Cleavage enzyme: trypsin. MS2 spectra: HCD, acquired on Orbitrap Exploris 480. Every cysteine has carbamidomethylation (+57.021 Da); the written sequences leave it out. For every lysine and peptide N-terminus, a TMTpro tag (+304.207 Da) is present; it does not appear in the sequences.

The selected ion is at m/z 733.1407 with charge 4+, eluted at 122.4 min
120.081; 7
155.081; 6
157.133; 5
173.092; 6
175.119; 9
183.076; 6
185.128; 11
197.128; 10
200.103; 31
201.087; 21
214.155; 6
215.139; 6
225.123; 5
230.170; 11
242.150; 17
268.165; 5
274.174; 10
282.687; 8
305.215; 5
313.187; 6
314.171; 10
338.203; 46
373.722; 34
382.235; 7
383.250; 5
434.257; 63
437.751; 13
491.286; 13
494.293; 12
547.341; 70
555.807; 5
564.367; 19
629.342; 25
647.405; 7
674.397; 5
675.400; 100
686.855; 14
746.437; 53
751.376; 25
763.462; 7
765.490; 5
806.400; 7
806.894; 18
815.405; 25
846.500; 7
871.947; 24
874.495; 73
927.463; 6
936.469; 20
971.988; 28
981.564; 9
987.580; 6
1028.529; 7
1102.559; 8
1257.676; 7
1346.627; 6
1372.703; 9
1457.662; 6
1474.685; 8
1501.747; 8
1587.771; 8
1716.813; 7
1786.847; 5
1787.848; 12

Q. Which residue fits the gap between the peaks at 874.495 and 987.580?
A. Spacing 113.085 -> leucine or isoleucine (L/I), residue mass 113.084.

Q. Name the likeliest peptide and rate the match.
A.
1) ELQAQIAELQEDFESEKASR	0.99

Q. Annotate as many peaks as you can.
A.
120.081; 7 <imm(F)>
155.081; 6 <?>
157.133; 5 <int(IA-CO)>
173.092; 6 <int(AE-CO)>
175.119; 9 <y1>
183.076; 6 <int(AE-H2O)>
185.128; 11 <int(IA)>
197.128; 10 <?>
200.103; 31 <int(QA)>
201.087; 21 <int(AE)>
214.155; 6 <int(LQ-CO)>
215.139; 6 <?>
225.123; 5 <?>
230.170; 11 <?>
242.150; 17 <int(LQ)>
268.165; 5 <?>
274.174; 10 <?>
282.687; 8 <?>
305.215; 5 <cleaved tag>
313.187; 6 <int(LQA)>
314.171; 10 <int(IAE)>
338.203; 46 <?>
373.722; 34 <?>
382.235; 7 <?>
383.250; 5 <y4²⁺>
434.257; 63 <b1>
437.751; 13 <?>
491.286; 13 <y6²⁺>
494.293; 12 <?>
547.341; 70 <b2>
555.807; 5 <y7²⁺>
564.367; 19 <?>
629.342; 25 <y8²⁺>
647.405; 7 <a3>
674.397; 5 <?>
675.400; 100 <b3>
686.855; 14 <y9²⁺>
746.437; 53 <b4>
751.376; 25 <y10²⁺>
763.462; 7 <?>
765.490; 5 <y4>
806.400; 7 <y11-H2O²⁺>
806.894; 18 <y11-NH3²⁺>
815.405; 25 <y11²⁺>
846.500; 7 <a5>
871.947; 24 <y12²⁺>
874.495; 73 <b5>
927.463; 6 <y13-H2O²⁺>
936.469; 20 <y13²⁺>
971.988; 28 <y14²⁺>
981.564; 9 <y6>
987.580; 6 <b6>
1028.529; 7 <y15²⁺>
1102.559; 8 <?>
1257.676; 7 <y8>
1346.627; 6 <?>
1372.703; 9 <y9>
1457.662; 6 <?>
1474.685; 8 <?>
1501.747; 8 <y10>
1587.771; 8 <?>
1716.813; 7 <?>
1786.847; 5 <?>
1787.848; 12 <?>

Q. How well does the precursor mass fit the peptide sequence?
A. Compared with the calculated m/z (733.1404), the error amounts to +0.4 ppm.

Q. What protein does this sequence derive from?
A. Myosin-10 (MYH10, P35580), residues 1115 to 1134.